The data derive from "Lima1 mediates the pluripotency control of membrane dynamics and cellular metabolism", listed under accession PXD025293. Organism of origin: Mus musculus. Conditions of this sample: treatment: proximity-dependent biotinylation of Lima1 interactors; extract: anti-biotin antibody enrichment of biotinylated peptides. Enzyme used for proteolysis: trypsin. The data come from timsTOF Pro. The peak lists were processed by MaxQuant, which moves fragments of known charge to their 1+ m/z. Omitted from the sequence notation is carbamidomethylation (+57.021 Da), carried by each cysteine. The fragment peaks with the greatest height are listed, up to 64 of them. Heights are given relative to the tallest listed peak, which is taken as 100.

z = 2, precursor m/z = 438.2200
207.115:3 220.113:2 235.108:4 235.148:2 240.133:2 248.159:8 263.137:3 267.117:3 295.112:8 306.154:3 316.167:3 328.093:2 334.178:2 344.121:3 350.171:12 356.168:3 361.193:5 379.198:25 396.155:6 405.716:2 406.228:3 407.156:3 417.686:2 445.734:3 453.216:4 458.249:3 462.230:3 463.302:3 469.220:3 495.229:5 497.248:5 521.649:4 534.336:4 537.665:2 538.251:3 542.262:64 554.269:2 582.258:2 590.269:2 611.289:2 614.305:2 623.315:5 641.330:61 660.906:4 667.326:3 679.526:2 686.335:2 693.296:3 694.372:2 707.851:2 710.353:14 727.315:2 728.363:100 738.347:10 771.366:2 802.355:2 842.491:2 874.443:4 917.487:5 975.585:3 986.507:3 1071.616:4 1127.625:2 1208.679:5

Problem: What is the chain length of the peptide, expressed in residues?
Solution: The peptide has 7 residues.

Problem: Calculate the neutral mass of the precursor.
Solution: It is 874.425 Da, since (m/z − 1.00728) × 2 gives that value.

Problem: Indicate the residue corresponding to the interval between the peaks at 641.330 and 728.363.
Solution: That is a gap of 87.033, so it matches serine (S) (residue mass 87.032).

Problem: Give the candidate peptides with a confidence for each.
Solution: FSVYMTK (high, 98%)

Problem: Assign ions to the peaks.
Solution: 248.159: y2 +TK, 379.198: y3 +M, 542.262: y4 +Y, 641.330: y5 +V, 728.363: y6 +S, 235.108: b2 +FS, 334.178: b3 +V, 361.193: y3-H2O, 623.315: y5-H2O, 710.353: y6-H2O, 356.168: y6-NH3++, 316.167: b3-H2O, 207.115: a2, 263.137: internal VY, 267.117: internal YM-CO, 295.112: internal YM, 350.171: internal SVY, 396.155: internal YMT, 495.229: internal VYMT

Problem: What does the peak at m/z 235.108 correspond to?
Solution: The peak at m/z 235.108 is b2: the first 2 residues (FS), charge 1+.

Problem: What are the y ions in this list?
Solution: y2, y3, y4, y5 and y6.

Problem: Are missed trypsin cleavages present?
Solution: No site was missed.

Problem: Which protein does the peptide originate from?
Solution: Aspartate aminotransferase, mitochondrial (Got2, P05202), residues 398 to 404.